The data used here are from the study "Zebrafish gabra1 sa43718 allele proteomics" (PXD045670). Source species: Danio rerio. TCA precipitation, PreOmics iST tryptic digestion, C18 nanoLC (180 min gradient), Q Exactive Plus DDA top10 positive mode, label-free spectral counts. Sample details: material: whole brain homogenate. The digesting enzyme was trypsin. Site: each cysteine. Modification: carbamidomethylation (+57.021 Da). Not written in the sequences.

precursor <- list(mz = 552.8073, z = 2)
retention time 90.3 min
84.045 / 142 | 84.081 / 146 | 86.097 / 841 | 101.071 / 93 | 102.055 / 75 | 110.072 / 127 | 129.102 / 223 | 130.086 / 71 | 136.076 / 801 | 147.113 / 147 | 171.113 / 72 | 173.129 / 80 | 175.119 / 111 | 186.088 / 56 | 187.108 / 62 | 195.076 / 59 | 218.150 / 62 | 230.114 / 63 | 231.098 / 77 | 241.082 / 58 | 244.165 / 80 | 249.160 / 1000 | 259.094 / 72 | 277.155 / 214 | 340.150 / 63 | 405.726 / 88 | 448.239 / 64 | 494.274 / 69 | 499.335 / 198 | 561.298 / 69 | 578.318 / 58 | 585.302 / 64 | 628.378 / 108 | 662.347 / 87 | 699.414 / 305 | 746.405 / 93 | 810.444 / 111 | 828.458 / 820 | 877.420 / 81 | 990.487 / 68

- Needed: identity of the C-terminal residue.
  Lysine, K.

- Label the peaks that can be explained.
  y1 +K at 147.113; y2 +P at 244.165; y4 +VR at 499.335; y5 +E at 628.378; y6 +A at 699.414; y7 +E at 828.458; b2 +YI at 277.155; y1-H2O at 129.102; y1-NH3 at 130.086; y7-H2O at 810.444; y7-H2O++ at 405.726; a2 at 249.160; immonium E-H2O at 84.045; immonium K-NH3 at 84.081; immonium L/I at 86.097; immonium E at 102.055; immonium Y at 136.076

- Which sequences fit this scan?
  #1 YIEAEVRPK (high, 99%)

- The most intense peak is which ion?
  The ion at m/z 249.160 is a2, corresponding to the first 2 residues (YI), charge 1+, minus CO.

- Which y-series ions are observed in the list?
  y1, y2, y4, y5, y6 and y7.